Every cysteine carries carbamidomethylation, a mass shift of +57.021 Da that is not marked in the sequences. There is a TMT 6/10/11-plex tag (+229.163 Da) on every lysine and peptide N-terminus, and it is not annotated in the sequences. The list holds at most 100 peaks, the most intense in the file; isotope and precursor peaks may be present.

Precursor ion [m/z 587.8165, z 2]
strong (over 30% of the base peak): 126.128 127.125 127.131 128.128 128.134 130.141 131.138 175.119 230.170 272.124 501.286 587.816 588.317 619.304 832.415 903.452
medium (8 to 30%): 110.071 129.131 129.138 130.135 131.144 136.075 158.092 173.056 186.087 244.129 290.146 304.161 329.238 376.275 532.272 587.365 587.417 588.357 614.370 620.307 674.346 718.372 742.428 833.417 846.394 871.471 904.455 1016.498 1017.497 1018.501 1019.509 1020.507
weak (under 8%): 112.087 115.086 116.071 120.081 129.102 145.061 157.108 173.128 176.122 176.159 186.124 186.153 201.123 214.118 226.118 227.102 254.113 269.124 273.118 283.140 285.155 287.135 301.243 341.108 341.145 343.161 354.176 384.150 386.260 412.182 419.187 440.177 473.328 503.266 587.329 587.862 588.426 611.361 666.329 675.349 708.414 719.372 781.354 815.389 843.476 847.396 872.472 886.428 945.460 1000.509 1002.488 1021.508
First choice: VGDLQEER - confident
Calculated mass: 1173.6193 Da
Precursor mass error: -0.7 ppm
Explained intensity: 55%
Backbone bonds with an ion: 7 of 7
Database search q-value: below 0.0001
Protein: Malonate--CoA ligase ACSF3, mitochondrial (Acsf3, Q3URE1)
Position in protein: 90-97
Stretches of unproven order: none
Annotation:
y1	175.119
y2	304.161
y5	674.346
y7	846.394
b1	329.238
b2	386.260
b3	501.286
b4	614.370
b5	742.428
b6	871.471
b7	1000.509
y1-H2O	157.108
y1-NH3	158.092
y2-NH3	287.135
a1	301.243
a6	843.476
precursor²⁺	587.816
imm R-NH3	112.087
intact tag	230.170
reporter ion	126.128
reporter ion	127.125
reporter ion	127.131
reporter ion	128.128
reporter ion	128.134
reporter ion	129.131
reporter ion	129.138
reporter ion	130.135
reporter ion	130.141
reporter ion	131.138
reporter ion	131.144
y1+i	176.122
precursor²⁺+i	588.317
y5+i	675.349
y7+i	847.396
b6+i	872.472

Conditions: In terms of species, the sample is from Mus musculus. Sample details: strain: C57BL/6N; sex: male and female mixed in TMT set. The peptides come from proteins digested with trypsin. Acquired on Orbitrap Exploris 240 with HCD.